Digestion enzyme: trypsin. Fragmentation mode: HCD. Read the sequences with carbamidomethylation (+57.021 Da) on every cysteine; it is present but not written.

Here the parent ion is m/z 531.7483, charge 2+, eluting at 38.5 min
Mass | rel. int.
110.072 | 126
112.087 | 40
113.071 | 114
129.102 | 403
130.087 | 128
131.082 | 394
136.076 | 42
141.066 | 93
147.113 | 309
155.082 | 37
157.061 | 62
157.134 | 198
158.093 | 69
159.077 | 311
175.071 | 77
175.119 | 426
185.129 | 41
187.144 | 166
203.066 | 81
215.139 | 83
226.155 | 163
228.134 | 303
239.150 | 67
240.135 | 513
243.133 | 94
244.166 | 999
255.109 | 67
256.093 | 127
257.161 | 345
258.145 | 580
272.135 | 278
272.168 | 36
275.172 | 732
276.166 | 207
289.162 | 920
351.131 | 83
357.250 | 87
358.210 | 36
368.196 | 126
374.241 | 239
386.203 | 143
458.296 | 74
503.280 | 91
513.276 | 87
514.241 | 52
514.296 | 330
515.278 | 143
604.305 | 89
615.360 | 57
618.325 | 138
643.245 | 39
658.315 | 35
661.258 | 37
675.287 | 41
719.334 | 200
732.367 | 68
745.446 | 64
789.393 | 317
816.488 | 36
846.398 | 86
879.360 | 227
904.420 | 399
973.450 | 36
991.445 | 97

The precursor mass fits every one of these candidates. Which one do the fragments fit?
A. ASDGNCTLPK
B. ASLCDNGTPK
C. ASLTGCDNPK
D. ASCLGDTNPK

Choice A (ASDGNCTLPK). Ion types: b and y; matched: 10 for A, 6 for B, 6 for C and 6 for D.

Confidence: 99%
Annotation: 147.113 y1 +K | 244.166 y2 +P | 357.250 y3 +L | 458.296 y4 +T | 618.325 y5 +C | 732.367 y6 +N | 789.393 y7 +G | 904.420 y8 +D | 991.445 y9 +S | 159.077 b2 +AS | 129.102 y1-H2O | 130.087 y1-NH3 | 226.155 y2-H2O | 973.450 y9-H2O | 141.066 b2-H2O | 256.093 b3-H2O | 131.082 a2